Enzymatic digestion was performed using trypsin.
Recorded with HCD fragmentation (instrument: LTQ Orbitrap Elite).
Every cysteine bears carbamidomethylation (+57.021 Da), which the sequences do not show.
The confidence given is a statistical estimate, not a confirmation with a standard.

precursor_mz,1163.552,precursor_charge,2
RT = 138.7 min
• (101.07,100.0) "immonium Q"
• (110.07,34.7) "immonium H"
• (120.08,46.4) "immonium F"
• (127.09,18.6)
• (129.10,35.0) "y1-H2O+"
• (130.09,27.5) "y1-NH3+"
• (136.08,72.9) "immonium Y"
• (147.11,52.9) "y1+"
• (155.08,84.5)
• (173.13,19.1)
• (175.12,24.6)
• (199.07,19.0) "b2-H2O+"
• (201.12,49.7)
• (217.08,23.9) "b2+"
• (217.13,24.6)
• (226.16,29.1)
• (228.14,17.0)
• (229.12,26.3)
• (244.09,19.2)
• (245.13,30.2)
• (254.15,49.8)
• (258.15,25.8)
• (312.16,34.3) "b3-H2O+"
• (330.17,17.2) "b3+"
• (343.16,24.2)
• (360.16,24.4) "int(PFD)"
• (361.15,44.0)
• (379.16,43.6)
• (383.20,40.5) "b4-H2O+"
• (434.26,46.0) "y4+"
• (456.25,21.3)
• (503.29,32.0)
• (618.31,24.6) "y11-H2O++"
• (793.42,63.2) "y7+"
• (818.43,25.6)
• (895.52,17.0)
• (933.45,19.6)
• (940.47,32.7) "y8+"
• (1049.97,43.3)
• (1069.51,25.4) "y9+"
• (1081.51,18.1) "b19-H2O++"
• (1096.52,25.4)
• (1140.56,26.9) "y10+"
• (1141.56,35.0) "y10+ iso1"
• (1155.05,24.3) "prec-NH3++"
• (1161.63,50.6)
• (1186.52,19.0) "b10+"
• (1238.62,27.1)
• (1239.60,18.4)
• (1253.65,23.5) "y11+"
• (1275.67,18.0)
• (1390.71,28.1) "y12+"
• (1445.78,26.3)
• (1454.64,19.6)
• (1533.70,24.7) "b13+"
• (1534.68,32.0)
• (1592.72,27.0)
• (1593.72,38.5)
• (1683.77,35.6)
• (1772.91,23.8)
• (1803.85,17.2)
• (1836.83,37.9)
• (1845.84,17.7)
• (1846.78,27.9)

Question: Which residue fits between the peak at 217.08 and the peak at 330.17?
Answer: The gap is 113.09, which matches leucine or isoleucine (L/I), residue mass 113.08.

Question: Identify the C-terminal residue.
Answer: Lysine, i.e. K.

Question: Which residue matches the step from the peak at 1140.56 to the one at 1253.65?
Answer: Gap 113.09: leucine or isoleucine (L/I), residue mass 113.08.

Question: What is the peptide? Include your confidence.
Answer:
#1 ESIAQDYEHLAEFPFDSSIK (99%)

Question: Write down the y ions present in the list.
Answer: y1, y4, y7, y8, y9, y10, y11 and y12.

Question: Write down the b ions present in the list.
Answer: b2, b3, b10 and b13.

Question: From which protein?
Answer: P-type Na(+) transporter (ENA21, Q5A5B0), residues 426 to 445.

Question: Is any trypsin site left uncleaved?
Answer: There are none.